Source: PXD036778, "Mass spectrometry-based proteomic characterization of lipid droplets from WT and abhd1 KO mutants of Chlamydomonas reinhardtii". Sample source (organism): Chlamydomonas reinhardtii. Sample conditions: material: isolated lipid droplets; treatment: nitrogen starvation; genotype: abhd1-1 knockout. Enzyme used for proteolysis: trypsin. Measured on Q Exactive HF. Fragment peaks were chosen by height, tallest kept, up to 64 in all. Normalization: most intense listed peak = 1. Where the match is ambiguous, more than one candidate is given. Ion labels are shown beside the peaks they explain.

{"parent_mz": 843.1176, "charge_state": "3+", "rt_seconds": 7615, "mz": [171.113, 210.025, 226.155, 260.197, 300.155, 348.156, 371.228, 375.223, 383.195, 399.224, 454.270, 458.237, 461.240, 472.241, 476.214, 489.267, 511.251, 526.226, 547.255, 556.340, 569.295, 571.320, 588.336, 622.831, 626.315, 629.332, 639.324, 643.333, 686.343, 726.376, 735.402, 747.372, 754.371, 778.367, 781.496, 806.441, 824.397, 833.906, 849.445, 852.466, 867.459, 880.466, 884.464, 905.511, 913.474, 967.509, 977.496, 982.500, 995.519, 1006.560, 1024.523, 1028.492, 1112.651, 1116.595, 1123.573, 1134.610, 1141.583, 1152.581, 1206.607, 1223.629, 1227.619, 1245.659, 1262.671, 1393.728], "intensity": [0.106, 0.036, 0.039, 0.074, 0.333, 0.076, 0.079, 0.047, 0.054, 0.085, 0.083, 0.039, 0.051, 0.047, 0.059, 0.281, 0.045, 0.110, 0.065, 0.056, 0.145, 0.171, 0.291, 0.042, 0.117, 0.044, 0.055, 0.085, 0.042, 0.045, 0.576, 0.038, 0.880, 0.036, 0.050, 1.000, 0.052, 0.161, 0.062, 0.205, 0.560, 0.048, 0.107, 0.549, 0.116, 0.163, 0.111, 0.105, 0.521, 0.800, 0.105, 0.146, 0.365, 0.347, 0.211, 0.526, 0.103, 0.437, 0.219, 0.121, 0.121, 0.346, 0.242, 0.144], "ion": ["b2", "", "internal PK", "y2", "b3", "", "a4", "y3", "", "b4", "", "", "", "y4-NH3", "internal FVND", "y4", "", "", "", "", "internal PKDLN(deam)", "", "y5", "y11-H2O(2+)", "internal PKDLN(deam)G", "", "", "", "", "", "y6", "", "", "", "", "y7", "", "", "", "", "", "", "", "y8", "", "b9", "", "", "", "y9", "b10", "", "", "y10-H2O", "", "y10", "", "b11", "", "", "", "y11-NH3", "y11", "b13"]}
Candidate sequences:
* VAEVPKDLN(deam)GQLQQTVAFVNDLK: fairly confident, 90%
PTMs: deamidation on N9
Monoisotopic mass: 2526.3330 Da
Error: -0.8 ppm
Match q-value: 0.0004
Protein: Uncharacterized protein (CHLRE_09g398700v5, A0A2K3DCZ6)
Species: Chlamydomonas reinhardtii
Residues whose order the peaks leave open: V1-A2, P5-N9, L22-K23